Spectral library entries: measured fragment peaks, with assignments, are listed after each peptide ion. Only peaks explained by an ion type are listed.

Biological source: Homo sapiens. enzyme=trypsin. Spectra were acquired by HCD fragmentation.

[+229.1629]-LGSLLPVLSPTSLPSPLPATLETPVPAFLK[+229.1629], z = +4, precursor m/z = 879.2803
120.0812 ... 13% = Imm-F
141.1024 ... 10% = internal PA-CO
157.0974 ... 5% = internal SP-CO
167.0819 ... 9% = internal SP-H2O
169.0974 ... 20% = internal PA
169.1338 ... 19% = internal PV-CO
171.1131 ... 7% = internal PT-CO
181.0975 ... 6% = internal PT-H2O
183.1496 ... 12% = internal LP-CO
185.0925 ... 15% = internal SP
197.1288 ... 15% = internal PV
199.1079 ... 8% = internal PT
211.1445 ... 10% = internal LP
215.1395 ... 5% = internal TL
230.1706 ... 17% = cleaved tag
252.1345 ... 12% = internal PAT-H2O
268.1294 ... 24% = internal SPT-H2O
270.1451 ... 13% = internal PAT
286.1403 ... 4% = internal SPT
298.1765 ... 5% = internal LSP
310.2127 ... 4% = internal LPV
316.1658 ... 9% = internal PAF
365.2192 ... 5% = internal PVPA
376.2759 ... 38% = y1
379.2338 ... 7% = internal PLPA
395.2294 ... 12% = internal LPSP
397.2453 ... 5% = internal PVLS
402.7631 ... 15% = y5++
487.3083 ... 8% = b3
489.3604 ... 19% = y2
512.2722 ... 10% = internal PATLE
572.3970 ... 6% = a4
600.3925 ... 34% = b4
613.3198 ... 8% = internal PATLET
636.4287 ... 19% = y3
685.4817 ... 6% = a5
707.4653 ... 9% = y4
713.4763 ... 100% = b5
804.5186 ... 78% = y5
881.6014 ... 5% = a7
903.5851 ... 5% = y6
909.5980 ... 39% = b7
1000.6401 ... 41% = y7
1022.6824 ... 22% = b8
1091.7043 ... 7% = b9-H2O
1101.6898 ... 9% = y8
1109.7150 ... 29% = b9
1230.7313 ... 7% = y9
1612.9565 ... 5% = y13
Reliability: firm

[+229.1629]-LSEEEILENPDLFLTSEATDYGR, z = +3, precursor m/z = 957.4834
102.0555 ... 15% = Imm-E
120.0811 ... 80% = Imm-F
175.1188 ... 25% = y1
230.1703 ... 42% = cleaved tag
326.1711 ... 26% = internal PDL
327.1299 ... 13% = internal NPD
395.2038 ... 40% = y3
682.3141 ... 8% = y6
688.3708 ... 10% = b4
817.4138 ... 100% = b5
898.3890 ... 14% = y8
930.4981 ... 62% = b6
999.4367 ... 34% = y9
1043.5807 ... 27% = b7
1112.5194 ... 27% = y10
1172.6234 ... 14% = b8
1259.5875 ... 26% = y11
1286.6643 ... 24% = b9
Reliability: good

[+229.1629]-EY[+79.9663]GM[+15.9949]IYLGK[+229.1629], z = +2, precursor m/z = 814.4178
230.1704 ... 18% = cleaved tag
331.2179 ... 3% = a1
359.2129 ... 7% = b1
376.2759 ... 5% = y1
433.2974 ... 13% = y2
546.3817 ... 8% = y3
574.2491 ... 4% = a2
602.2432 ... 3% = b2
659.2642 ... 3% = b3
709.4448 ... 9% = y4
742.3019 ... 4% = b4-CH4SO
765.4260 ... 3% = parent-H3PO4++
782.4151 ... 100% = parent-CH4SO++
805.4094 ... 3% = parent-H2O++
822.5292 ... 4% = y5
855.3856 ... 4% = b5-CH4SO
905.5663 ... 2% = y6-CH4SO
962.5882 ... 3% = y7-CH4SO
1018.4495 ... 5% = b6-CH4SO
1082.4485 ... 1% = b6
1131.5334 ... 3% = b7-CH4SO
1205.6195 ... 2% = y8-CH4SO
Reliability: firm

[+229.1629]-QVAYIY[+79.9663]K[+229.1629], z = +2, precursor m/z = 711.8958
101.0713 ... 4% = Imm-Q
136.0756 ... 6% = Imm-Y
216.0420 ... 12% = Imm-Y(ph)
230.1701 ... 100% = cleaved tag
330.2335 ... 21% = a1
358.2285 ... 58% = b1
376.2753 ... 25% = y1
429.3024 ... 10% = a2
457.2968 ... 32% = b2
500.3390 ... 4% = a3
528.3342 ... 33% = b3
619.3051 ... 17% = y2
662.9048 ... 10% = parent-H3PO4++
691.3976 ... 27% = b4
702.8889 ... 7% = parent-H2O++
703.3790 ... 6% = parent-NH3++
732.3894 ... 16% = y3
804.4825 ... 13% = b5
895.4518 ... 20% = y4
966.4890 ... 28% = y5
1065.5599 ... 15% = y6
Reliability: firm